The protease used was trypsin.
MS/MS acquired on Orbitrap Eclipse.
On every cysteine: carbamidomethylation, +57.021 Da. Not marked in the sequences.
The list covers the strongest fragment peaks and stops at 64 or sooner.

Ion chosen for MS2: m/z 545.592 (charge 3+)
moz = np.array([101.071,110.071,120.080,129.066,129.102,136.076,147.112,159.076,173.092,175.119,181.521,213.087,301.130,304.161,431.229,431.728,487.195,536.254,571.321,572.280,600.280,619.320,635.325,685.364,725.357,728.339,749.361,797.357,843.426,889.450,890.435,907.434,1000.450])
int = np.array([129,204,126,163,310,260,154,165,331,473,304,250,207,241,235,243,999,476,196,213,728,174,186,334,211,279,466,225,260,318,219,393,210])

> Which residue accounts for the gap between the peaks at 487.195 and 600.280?
Here the gap is 113.085, a match for leucine or isoleucine (L/I) with its residue mass of 113.084.

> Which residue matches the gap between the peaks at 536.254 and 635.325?
Delta = 99.071; match: valine (V) (residue mass 99.068).

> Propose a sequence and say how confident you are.
HYGEIQSANVM[+15.9949]VDR - 0.99

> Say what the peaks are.
487.195 -> b(4), 600.280 -> b(5), 536.254 -> y(4), 175.119 -> y(1), 749.361 -> y(6), 907.434 -> y(8), 685.364 -> y(6)-CH4SO, 728.339 -> b(6), 136.076 -> imm Y, 797.357 -> b(7)-H2O, 1000.450 -> b(9), 301.130 -> b(2), 110.071 -> imm H, 571.321 -> y(5)-CH4SO, 635.325 -> y(5), 159.076 -> internal-SA, 101.071 -> imm Q

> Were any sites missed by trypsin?
It has none.

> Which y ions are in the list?
y1, y4, y5, y6 and y8.

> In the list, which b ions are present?
b2, b4, b5, b6 and b9.

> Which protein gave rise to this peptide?
RNA recognition motif-containing protein (TGME49_264610, S8EZL6), residues 238 to 251.